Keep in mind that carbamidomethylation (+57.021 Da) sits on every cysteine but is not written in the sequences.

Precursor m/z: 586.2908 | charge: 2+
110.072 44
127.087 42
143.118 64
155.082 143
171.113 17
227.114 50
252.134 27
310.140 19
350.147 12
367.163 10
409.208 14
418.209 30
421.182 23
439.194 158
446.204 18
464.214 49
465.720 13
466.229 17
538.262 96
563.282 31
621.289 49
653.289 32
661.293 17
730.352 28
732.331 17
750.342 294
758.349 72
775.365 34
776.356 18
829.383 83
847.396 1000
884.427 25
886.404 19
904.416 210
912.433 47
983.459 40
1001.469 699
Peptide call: GLPGPPDVPDHA (confident)
PTMs: none
Chemical formula: C52H78N14O17
Calculated mass: 1170.5669 Da
Mass error: +0.1 ppm
Matched intensity: 92%
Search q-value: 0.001
Protein: Inter-alpha-trypsin inhibitor heavy chain H4 (ITIH4, Q14624)
Stretches of unproven order: G1-L2, P9-D10, H11-A12
Ion assignments:
110.072 44 Imm-H
127.087 42 internal-PG-CO
143.118 64 a2
155.082 143 internal-PG
171.113 17 b2
227.114 50 y2
252.134 27 internal-PGP
310.140 19 internal-PPD
350.147 12 internal-PDH
367.163 10 internal-GPPD
409.208 14 internal-PPDV
418.209 30 ?
421.182 23 y4-H2O
439.194 158 y4
446.204 18 ?
464.214 49 internal-PGPPD
465.720 13 ?
466.229 17 ?
538.262 96 y5
563.282 31 internal-PGPPDV
621.289 49 internal-PPDVPD
653.289 32 y6
661.293 17 internal-PDVPDH
730.352 28 ?
732.331 17 y7-H2O
750.342 294 y7
758.349 72 ?
775.365 34 ?
776.356 18 ?
829.383 83 y8-H2O
847.396 1000 y8
884.427 25 ?
886.404 19 y9-H2O
904.416 210 y9
912.433 47 ?
983.459 40 y10-H2O
1001.469 699 y10

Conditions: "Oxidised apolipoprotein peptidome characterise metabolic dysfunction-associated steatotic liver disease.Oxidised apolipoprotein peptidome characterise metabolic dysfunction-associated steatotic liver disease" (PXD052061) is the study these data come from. Sample organism: Homo sapiens. Recorded for this sample: material: serum. The peptides went into the measurement without being digested by a protease. Acquisition was done on Q Exactive.